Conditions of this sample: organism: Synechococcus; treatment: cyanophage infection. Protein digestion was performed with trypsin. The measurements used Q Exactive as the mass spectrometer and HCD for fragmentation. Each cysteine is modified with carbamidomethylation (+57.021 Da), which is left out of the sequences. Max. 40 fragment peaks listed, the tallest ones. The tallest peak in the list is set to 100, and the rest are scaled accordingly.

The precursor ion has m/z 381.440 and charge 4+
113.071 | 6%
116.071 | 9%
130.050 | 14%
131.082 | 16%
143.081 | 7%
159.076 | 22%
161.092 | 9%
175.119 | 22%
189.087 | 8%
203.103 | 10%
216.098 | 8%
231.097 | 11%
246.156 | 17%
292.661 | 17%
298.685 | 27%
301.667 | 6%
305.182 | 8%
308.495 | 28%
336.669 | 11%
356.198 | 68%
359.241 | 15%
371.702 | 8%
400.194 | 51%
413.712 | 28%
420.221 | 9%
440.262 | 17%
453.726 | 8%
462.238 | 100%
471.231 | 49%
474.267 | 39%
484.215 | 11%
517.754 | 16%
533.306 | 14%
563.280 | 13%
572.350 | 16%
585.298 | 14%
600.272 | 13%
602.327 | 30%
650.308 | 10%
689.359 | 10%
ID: GRADAEPDDRPAPR (prob. 99%)
Theoretical neutral mass: 1521.7284 Da; Explained intensity: 55%; Bonds covered: 8 of 13
Identified fragments: 175.119 y1, 298.685 y5^2, 308.495 y8^3, 356.198 y6^2, 400.194 b4, 413.712 y7^2, 440.262 y4, 453.726 y8-NH3^2, 462.238 y8^2, 471.231 b5, 484.215 internal PDDR, 517.754 y9-H2O^2, 600.272 b6